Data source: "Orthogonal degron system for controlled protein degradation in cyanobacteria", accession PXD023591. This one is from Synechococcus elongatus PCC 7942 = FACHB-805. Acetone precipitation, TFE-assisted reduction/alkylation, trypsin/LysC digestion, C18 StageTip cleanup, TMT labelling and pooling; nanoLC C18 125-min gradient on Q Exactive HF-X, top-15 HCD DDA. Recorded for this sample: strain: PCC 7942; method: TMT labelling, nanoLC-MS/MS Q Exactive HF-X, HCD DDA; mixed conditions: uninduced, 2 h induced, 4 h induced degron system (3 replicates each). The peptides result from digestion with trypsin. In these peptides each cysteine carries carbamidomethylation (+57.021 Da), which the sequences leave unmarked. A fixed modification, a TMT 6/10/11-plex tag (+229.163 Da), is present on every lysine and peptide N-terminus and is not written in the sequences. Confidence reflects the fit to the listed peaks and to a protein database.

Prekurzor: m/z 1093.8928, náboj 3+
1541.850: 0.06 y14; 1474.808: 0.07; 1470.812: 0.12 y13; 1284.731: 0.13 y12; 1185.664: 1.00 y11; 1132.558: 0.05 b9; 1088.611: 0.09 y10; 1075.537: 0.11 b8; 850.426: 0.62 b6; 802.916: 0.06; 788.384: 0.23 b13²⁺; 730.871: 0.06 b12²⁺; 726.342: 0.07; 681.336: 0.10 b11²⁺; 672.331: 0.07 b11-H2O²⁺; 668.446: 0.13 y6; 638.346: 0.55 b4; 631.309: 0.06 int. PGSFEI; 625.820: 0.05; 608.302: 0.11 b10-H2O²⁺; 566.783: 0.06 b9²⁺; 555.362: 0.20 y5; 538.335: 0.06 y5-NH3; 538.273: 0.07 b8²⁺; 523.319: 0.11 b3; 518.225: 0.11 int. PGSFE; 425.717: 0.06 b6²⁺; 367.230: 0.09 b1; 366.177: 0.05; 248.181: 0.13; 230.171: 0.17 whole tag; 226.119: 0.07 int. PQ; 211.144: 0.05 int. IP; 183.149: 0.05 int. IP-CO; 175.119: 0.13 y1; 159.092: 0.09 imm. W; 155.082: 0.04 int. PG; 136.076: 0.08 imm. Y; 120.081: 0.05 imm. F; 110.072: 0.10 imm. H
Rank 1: HGVDPDPQGTQVDYAWVPGSFEIPLVAR
ID confidence: confident
Alternatives: -
Formula: C147[13C]4H224N37[15N]O44 | Theoretical neutral mass: 3278.6563 Da | Precursor mass error: +0.1 ppm | Intensity explained: 92% | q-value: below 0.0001 | Organism: Synechococcus elongatus | Neutral mass: 3278.657 Da | Stretches of unproven order: G2-V3, P5-D6, P7-Q8, T10-Q11, G19-E22, P24-A27